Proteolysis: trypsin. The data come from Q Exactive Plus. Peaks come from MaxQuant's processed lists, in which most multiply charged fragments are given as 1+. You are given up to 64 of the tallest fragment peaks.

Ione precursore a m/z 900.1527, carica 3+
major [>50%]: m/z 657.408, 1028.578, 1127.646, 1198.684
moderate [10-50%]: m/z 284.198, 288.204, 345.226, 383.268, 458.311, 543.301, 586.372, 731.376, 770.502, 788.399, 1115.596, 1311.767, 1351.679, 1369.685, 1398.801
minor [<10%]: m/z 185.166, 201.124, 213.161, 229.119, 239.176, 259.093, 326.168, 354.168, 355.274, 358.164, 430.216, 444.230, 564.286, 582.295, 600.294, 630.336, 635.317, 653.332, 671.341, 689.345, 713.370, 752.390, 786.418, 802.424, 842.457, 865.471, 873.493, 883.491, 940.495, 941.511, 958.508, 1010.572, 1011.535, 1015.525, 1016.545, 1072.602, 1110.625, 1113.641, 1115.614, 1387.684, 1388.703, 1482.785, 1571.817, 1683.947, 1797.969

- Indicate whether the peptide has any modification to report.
  Reportable modification: yes; carbamidomethylation on C5.

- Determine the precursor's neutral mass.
  (m/z − 1.00728) × 3 = 2697.436 Da.

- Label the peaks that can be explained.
  1198.684 [y11]; 1028.578 [y9]; 657.408 [y6]; 1127.646 [y10]; 345.226 [y3]; 586.372 [y5]; 770.502 [y7]; 284.198 [b3]; 458.311 [y4]; 1398.801 [y13]; 1369.685 [b15-H2O]; 383.268 [b4]; 288.204 [y2]; 788.399 [b8]; 1311.767 [y12]; 543.301 [b5]; 731.376 [b7]; 958.508 [b10]; 1482.785 [b16-H2O]; 259.093 [int EE]; 1015.525 [b11]; 229.119 [int VE]; 713.370 [b7-H2O]; 1683.947 [y16]; 201.124 [int SI]; 1010.572 [y9-H2O]; 1110.625 [y10-NH3]; 1797.969 [y18]; 355.274 [a4]; 1571.817 [b17]; 1387.684 [b15]; 940.495 [b10-H2O]; 630.336 [b6]; 358.164 [int VEE]; 185.166 [int VI-CO]; 213.161 [int VI]

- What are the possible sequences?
  AVIVC[Carbamidomethyl]STGIGGPSTSIAVEELAQLGIR, 99%